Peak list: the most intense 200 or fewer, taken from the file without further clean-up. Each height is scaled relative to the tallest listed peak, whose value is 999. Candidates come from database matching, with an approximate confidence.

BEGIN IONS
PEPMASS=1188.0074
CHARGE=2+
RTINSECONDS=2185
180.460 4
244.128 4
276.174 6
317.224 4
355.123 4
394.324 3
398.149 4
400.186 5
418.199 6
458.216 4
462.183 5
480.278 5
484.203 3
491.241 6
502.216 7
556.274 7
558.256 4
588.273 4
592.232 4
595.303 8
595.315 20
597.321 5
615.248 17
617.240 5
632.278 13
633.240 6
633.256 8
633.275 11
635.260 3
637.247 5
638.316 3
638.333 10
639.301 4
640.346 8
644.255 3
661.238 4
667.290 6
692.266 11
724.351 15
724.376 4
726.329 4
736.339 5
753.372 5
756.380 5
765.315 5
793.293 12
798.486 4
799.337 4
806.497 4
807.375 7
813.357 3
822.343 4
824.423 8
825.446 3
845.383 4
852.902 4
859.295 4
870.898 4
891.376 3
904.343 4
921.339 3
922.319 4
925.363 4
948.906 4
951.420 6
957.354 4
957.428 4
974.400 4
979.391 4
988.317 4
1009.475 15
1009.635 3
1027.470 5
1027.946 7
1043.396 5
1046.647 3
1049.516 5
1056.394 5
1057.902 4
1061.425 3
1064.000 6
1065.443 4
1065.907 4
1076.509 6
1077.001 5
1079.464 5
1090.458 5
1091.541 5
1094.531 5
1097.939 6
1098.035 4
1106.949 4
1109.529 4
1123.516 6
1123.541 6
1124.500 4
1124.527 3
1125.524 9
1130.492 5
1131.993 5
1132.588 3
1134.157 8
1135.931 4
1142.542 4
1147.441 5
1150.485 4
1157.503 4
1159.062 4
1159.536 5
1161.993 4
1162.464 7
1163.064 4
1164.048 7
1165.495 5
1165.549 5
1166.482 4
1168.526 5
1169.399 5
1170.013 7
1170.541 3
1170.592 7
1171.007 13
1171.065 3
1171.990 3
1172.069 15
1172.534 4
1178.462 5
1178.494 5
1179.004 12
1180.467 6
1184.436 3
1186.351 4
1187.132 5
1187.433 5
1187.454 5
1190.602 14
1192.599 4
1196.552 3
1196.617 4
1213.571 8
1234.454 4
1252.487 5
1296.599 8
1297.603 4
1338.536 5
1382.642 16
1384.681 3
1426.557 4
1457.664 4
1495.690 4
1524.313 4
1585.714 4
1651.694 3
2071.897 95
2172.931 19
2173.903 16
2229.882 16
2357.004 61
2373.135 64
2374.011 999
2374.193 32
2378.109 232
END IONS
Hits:
* N(+0.98)STPTMC(+57.02)EASTANGEVEDYAVK 65%
* NSTPTMC(+57.02)EASTANGEVEDYAVK with an M+1 precursor 20%
Neutral mass: 2374.000 Da
Peak assignments (top candidate): 2071.897 [y_19], 595.315 [y_5], 2172.931 [y_20], 615.248 [b_6-18], 1382.642 [y_13], 724.351 [y_6], 1009.475 [y_9], 793.293 [b_7], 1179.004 [p-18^2+], 633.256 [b_6], 502.216 [b_5], 1027.946 [y_19-17^2+], 1123.516 [y_10], 480.278 [y_4], 1252.487 [b_12], 1130.492 [y_21^2+], 639.301 [y_12-18^2+], 922.319 [b_8], 1234.454 [b_12-18], 317.224 [y_3], 484.203 [b_5-18], 1124.527 [y_10 M+1]

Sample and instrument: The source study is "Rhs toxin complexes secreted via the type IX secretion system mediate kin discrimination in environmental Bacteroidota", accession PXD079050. The biological material was derived from Chryseobacterium nematophagum. Sample conditions: material: culture supernatant (secreted proteins); genotype: wild type; time: overnight culture; extract: TCA precipitation. Digestion enzyme: trypsin. Run on timsTOF HT.